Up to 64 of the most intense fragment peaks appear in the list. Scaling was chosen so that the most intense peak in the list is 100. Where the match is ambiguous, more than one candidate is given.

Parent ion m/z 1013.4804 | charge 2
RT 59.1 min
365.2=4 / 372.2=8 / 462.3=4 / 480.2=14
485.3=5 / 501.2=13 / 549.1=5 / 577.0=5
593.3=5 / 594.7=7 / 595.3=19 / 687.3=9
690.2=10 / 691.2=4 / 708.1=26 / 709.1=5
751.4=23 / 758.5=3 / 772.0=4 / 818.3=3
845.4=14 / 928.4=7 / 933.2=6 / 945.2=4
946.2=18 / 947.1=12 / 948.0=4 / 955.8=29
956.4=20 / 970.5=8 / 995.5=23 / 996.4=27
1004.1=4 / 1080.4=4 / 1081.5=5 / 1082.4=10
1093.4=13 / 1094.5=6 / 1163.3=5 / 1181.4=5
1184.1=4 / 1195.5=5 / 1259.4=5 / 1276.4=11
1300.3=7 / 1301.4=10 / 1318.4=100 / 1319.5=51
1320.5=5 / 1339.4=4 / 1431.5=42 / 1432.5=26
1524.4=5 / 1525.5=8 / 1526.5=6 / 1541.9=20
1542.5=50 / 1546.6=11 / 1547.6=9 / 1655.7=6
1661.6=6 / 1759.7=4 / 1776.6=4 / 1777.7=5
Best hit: DK[Label:13C(6)]DDDLPQFTSAGESFNK[Label:13C(6)] (0.99)
Modifications: a heavy SILAC label on K2 and a heavy SILAC label on K18
Formula: C74[13C]12H128N22O34
Precursor error: +4.8 ppm
Neutral mass: 2024.946 Da
Residues the ladder does not order: P7-Q8, G13-E14, S15-K18
Fragment ions:
365.2=4 b3 / 372.2=8 ? / 462.3=4 ? / 480.2=14 b4
485.3=5 ? / 501.2=13 y4 / 549.1=5 ? / 577.0=5 b5-H2O
593.3=5 ? / 594.7=7 ? / 595.3=19 b5 / 687.3=9 y6
690.2=10 b6-H2O / 691.2=4 ? / 708.1=26 b6 / 709.1=5 b6+i
751.4=23 ? / 758.5=3 y7 / 772.0=4 ? / 818.3=3 ?
845.4=14 y8 / 928.4=7 y9-H2O / 933.2=6 b8 / 945.2=4 ?
946.2=18 y9 / 947.1=12 y9+i / 948.0=4 ? / 955.8=29 y17²⁺
956.4=20 ? / 970.5=8 ? / 995.5=23 ? / 996.4=27 ?
1004.1=4 ? / 1080.4=4 b9 / 1081.5=5 ? / 1082.4=10 ?
1093.4=13 y10 / 1094.5=6 y10+i / 1163.3=5 b10-H2O / 1181.4=5 b10
1184.1=4 ? / 1195.5=5 ? / 1259.4=5 ? / 1276.4=11 ?
1300.3=7 y12-H2O / 1301.4=10 y12-NH3 / 1318.4=100 y12 / 1319.5=51 y12+i
1320.5=5 ? / 1339.4=4 b12 / 1431.5=42 y13 / 1432.5=26 y13+i
1524.4=5 ? / 1525.5=8 b14 / 1526.5=6 b14+i / 1541.9=20 ?
1542.5=50 ? / 1546.6=11 y14 / 1547.6=9 y14+i / 1655.7=6 ?
1661.6=6 y15 / 1759.7=4 ? / 1776.6=4 y16 / 1777.7=5 y16+i

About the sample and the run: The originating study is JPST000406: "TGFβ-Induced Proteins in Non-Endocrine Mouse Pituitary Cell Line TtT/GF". Sample origin: Mus musculus. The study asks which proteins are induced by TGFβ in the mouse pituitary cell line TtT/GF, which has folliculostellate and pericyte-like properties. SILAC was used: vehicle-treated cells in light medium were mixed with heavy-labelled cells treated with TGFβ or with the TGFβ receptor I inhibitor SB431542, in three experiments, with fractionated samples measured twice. Conditions of this sample: strain: TtT/GF; material: cultured cells; silac mix: vehicle (light) and SB431542 TGFβ receptor I inhibitor (heavy); fraction: fraction 1. Peptides were generated by digestion with trypsin. Data were collected on LTQ Orbitrap. Fragments were measured at unit resolution, so match them within 0.5 m/z.